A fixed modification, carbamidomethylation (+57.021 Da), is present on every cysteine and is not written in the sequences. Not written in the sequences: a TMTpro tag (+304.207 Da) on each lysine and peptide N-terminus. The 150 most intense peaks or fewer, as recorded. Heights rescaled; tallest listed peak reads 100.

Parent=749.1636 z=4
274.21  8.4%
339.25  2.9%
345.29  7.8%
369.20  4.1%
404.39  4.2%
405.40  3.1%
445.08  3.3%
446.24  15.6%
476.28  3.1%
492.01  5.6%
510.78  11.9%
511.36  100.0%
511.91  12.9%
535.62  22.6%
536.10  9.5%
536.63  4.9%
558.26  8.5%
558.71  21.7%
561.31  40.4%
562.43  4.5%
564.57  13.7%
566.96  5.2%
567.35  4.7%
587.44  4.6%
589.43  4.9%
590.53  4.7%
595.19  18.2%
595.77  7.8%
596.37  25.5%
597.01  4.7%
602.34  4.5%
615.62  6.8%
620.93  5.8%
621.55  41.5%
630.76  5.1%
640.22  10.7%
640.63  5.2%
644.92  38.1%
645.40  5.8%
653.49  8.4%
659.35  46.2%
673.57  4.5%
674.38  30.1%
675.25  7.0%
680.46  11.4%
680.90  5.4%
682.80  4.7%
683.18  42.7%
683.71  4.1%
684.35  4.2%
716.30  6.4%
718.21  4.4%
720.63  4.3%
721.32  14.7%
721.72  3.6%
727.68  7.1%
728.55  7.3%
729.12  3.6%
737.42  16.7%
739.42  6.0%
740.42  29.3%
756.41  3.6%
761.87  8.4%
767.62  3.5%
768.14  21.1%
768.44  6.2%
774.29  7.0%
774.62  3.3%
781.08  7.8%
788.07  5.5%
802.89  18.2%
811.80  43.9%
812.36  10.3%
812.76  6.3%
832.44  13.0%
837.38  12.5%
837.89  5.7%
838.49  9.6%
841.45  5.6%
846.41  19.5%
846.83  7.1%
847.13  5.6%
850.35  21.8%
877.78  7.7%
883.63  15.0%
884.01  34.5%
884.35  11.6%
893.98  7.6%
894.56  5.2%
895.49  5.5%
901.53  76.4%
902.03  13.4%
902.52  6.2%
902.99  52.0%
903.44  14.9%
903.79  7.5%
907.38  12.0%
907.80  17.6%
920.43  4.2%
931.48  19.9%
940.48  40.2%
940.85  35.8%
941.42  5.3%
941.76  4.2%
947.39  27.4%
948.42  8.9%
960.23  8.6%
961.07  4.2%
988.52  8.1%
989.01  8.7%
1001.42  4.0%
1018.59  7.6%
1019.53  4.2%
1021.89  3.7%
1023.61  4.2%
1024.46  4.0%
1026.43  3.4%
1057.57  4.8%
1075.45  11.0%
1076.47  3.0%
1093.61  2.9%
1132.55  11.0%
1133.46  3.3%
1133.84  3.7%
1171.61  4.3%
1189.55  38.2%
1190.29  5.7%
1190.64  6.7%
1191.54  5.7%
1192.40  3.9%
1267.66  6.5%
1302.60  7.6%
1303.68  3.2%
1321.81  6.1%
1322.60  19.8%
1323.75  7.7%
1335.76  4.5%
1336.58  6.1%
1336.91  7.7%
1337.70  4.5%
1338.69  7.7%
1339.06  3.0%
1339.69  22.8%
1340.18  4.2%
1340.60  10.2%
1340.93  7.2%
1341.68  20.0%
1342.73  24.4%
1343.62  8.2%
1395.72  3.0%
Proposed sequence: NAVKPAVANMSLGGGADSALDTAVR, 0.99
Backbone bonds with an ion: 17 of 24; Taxon: Streptomyces formicae; Measured neutral mass: 2992.625 Da; Stretches of unproven order: N1-V3, P5-V7, M10-S11, S18-A19, V24-R25
Labelled peaks: 274.21 -> y2; 345.29 -> y3; 446.24 -> y4; 561.31 -> y5; 674.38 -> y6; 832.44 -> y8; 947.39 -> y9; 1018.59 -> y10; 1075.45 -> y11; 1132.55 -> y12; 1189.55 -> y13; 1302.60 -> y14; 589.43 -> b3; 511.36 -> b4²⁺; 644.92 -> b7²⁺; 680.46 -> b8²⁺; 737.42 -> b9²⁺; 846.41 -> b11²⁺; 931.48 -> b13²⁺; 960.23 -> b14²⁺; 989.01 -> b15²⁺; 1342.73 -> b8-NH3; 595.19 -> y13²⁺ or b6²⁺; 802.89 -> b10²⁺ or y22³⁺; 902.99 -> y19²⁺ or b12²⁺; 562.43 -> y5 isotope; 675.25 -> y6 isotope; 948.42 -> y9 isotope; 1019.53 -> y10 isotope; 1076.47 -> y11 isotope; 1133.46 -> y12 isotope; 1303.68 -> y14 isotope; 1343.62 -> b8-NH3 isotope

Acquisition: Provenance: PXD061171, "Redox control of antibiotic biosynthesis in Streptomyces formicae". Species of origin: Streptomyces formicae. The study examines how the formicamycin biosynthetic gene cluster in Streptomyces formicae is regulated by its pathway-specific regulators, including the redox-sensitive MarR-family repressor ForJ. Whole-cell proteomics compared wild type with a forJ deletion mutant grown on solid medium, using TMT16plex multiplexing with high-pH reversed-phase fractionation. Digestion of the proteins employed trypsin. For these measurements the instrument was Orbitrap Eclipse and fragmentation was done by CID. Fragment masses are of low resolution, good to about 0.5 m/z.